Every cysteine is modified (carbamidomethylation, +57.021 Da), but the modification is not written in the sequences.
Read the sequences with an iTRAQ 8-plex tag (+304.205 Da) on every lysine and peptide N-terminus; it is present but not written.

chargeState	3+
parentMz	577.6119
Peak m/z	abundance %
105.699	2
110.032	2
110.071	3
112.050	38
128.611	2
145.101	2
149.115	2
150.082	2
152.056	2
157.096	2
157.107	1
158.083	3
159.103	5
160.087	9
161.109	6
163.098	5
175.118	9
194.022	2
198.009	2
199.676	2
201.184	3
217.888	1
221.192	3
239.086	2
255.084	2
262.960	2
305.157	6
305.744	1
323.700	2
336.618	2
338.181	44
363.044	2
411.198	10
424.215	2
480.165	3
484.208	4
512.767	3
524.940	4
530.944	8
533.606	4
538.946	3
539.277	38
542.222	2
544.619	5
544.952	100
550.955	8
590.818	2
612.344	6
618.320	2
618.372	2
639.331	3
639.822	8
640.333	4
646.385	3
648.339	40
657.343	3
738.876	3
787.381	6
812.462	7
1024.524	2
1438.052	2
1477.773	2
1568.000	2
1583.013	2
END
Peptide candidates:
* RGGAPS[Phospho]PDRDYR - 0.98
Formula: C62[13C]7H112N24[15N]O25P; Mass error: -3.8 ppm; Share of listed intensity explained: 51%; Cleavages seen: 6 of 11; Protein: RRM domain-containing protein (PHATRDRAFT_47737, B7G4Q6); Order not shown by the fragments: R1-A4, P5-S6, P7-D8
Ion assignments: y1 (175.118); y2 (338.181); y4++ (305.157); y6++ (411.198); b4 (646.385); b4++ (323.700); b9++ (639.822); y1-H2O (157.107); b6-H3PO4 (812.462); b9-H3PO4++ (590.818); b10-H3PO4++ (648.339); p-H3PO4+++ (544.952)

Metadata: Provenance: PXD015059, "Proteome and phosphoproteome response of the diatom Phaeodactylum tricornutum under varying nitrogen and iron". The sample comes from Phaeodactylum tricornutum. Sample conditions: material: cells. Protein digestion was performed with trypsin. Note that the instrument was LTQ Orbitrap Velos.